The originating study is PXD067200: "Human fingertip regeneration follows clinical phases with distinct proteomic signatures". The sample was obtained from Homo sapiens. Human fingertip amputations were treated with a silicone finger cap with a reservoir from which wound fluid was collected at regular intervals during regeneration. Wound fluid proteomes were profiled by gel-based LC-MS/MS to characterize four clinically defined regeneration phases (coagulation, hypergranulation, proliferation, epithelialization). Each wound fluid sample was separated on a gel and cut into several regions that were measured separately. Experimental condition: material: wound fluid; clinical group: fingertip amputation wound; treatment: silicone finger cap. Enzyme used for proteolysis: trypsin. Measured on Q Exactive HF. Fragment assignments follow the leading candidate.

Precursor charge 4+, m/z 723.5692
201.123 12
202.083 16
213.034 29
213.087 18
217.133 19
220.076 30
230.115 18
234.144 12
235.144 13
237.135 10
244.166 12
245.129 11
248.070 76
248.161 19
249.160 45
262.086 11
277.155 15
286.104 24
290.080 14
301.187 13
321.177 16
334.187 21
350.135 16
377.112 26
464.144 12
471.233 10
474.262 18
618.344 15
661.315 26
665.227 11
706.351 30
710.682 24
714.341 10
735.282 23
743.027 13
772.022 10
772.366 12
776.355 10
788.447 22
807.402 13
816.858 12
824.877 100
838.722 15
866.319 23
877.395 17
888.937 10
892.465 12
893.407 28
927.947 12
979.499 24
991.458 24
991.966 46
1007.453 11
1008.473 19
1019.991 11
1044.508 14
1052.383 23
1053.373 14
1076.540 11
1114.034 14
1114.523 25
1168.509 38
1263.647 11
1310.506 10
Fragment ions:
474.262  y4
991.966  y17^2
1114.034  y19^2 +PF
743.027  y19^3
772.022  y20^3 +S
248.070  b2 +SC(cam)
377.112  b3 +E
464.144  b4 +S
665.227  b6 +NS
816.858  y14-17^2
220.076  a2
230.115  internal GTA
334.187  internal PVH
Best hit: SC(cam)ESNSPFPVHPGTAEC(cam)C(cam)TK(ac)EGLER (less likely)
Observed mass: 2890.248 Da